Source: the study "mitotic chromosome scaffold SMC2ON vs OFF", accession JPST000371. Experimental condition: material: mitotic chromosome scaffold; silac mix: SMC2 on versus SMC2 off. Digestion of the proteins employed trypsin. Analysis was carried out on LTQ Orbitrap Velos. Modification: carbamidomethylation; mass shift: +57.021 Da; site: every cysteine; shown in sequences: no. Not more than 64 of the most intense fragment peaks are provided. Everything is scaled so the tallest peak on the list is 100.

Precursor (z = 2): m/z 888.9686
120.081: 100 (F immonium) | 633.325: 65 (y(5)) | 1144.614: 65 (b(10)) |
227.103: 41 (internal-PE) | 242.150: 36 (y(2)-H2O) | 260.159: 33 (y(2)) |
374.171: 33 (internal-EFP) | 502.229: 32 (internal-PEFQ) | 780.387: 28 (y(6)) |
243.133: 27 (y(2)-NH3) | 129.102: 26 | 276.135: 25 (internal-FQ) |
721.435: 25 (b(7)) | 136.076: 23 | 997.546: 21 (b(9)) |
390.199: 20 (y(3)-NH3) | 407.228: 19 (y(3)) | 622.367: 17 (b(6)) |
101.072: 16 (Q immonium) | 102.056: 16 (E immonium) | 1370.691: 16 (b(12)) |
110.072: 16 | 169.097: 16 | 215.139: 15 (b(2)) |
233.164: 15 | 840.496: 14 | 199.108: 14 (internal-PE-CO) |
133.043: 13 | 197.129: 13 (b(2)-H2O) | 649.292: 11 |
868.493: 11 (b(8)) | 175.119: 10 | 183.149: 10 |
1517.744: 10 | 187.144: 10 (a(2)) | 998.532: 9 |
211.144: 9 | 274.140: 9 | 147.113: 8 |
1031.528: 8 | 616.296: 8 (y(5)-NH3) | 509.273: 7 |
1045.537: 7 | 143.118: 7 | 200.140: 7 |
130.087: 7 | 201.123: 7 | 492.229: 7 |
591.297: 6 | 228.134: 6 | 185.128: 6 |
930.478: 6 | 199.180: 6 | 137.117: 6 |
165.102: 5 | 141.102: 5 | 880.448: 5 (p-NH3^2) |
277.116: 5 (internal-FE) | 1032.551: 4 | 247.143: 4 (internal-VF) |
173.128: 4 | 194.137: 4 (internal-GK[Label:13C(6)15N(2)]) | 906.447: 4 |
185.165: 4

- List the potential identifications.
  LTGK[Label:13C(6)15N(2)]DVVFEFPEFQL (0.99)

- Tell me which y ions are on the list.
  y2, y3, y5 and y6.

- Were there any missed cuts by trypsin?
  Zero.